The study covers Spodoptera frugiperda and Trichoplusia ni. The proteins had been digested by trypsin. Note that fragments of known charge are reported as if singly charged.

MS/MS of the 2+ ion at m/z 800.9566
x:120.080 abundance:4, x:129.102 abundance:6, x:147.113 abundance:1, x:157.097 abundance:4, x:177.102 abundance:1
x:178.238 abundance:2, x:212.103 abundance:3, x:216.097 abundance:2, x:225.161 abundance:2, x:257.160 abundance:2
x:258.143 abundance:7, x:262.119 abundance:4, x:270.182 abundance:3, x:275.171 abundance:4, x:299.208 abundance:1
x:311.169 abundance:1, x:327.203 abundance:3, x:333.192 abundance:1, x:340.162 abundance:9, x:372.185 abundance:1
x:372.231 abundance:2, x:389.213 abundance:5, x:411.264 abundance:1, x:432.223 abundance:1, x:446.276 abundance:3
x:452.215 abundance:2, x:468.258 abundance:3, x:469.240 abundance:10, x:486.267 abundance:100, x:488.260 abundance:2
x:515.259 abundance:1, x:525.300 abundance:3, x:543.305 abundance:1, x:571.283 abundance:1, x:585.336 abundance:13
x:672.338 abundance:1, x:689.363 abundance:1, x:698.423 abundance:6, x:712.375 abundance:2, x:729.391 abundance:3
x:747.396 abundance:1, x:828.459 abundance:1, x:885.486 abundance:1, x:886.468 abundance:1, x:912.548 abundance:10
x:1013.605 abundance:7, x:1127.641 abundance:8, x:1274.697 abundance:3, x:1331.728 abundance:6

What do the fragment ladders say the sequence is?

The precursor sits at m/z 800.9566 with charge 2+, so the neutral mass is 1599.899 Da.

y series, read from the C-terminus, starting from water plus a proton (19.018):
y1 147.113: +128.095 = K
y2 275.171: +128.058 = Q
y3 389.213: +114.042 = N
y4 486.267: +97.054 = P
y5 585.336: +99.069 = V
y6 698.423: +113.087 = L/I
y8 912.548: +214.125 = a gap that may be L/I + T (this step gives no order)
y9 1013.605: +101.057 = T
y10 1127.641: +114.036 = N
y11 1274.697: +147.056 = F
y12 1331.728: +57.031 = G
From the last y ion up to MH+: 269.18 = a gap that may be L/I + R (this step gives no order)

The b ladder begins at 1.007 (a proton) and is read from the N-terminus:
b 157.097: +156.090 = a gap that may be R, or G + V (this step gives no order)
b 270.182: +113.085 = L/I
b 327.203: +57.021 = G
b 689.363: +362.160 = an unresolved gap

Sequence with mass gaps: <gap 156.090>LGFNT<gap 214.125>LVPNQK. Leu and Ile weigh the same, so both are written L.

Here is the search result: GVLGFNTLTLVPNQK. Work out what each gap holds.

The gap of 156.090 is GV, calculated 156.090.
The gap of 214.125 is LT, calculated 214.132.
Whole peptide: calculated 1599.898 Da, measured 1599.899.

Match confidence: 0.99
Assigned peaks:
ion	m/z
imm. F	120.080
a2	129.102
y1	147.113
b2	157.097
PN internal	212.103
NT internal	216.097
y2-H2O	257.160
y2-NH3	258.143
FN internal	262.119
b3	270.182
y2	275.171
a4	299.208
VPN internal	311.169
b4	327.203
PNQ internal	340.162
y3-NH3	372.185
y3	389.213
LGFN internal	432.223
y4-H2O	468.258
y4-NH3	469.240
y4	486.267
b6-NH3	571.283
y5	585.336
b7-NH3	672.338
b7	689.363
y6	698.423
b9-H2O	885.486
b9-NH3	886.468
y8	912.548
y9	1013.605
y10	1127.641
y11	1274.697
y12	1331.728